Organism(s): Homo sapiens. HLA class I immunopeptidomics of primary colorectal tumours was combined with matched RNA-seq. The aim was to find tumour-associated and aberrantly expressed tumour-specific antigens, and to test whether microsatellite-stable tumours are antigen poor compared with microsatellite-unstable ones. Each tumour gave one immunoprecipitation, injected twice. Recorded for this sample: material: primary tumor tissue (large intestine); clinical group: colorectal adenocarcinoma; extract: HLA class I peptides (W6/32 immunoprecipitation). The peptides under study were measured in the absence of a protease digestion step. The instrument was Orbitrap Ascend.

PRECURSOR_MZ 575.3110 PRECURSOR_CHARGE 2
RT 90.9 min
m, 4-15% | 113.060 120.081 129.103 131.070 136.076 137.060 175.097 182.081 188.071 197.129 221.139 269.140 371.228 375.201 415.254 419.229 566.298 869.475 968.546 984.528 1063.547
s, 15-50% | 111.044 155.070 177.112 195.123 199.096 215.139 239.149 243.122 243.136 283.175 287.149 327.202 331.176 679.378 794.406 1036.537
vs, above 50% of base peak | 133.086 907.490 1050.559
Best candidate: LELDIREVY
Confidence in the match: 0.99
Lower-ranked matches: nothing close
Modified residues: none
Monoisotopic mass: 1148.6077 Da
Error: -0.3 ppm
Share of listed intensity explained: 36%
Bonds covered: 7 of 8
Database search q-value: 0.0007
Observed mass: 1148.607 Da
Fragment ions: 136.076 -> imm Y; 182.081 -> y(1); 215.139 -> a(2); 243.136 -> b(2); 566.298 -> y(4); 679.378 -> y(5); 794.406 -> y(6); 869.475 -> b(7); 907.490 -> y(7); 968.546 -> b(8); 1036.537 -> y(8)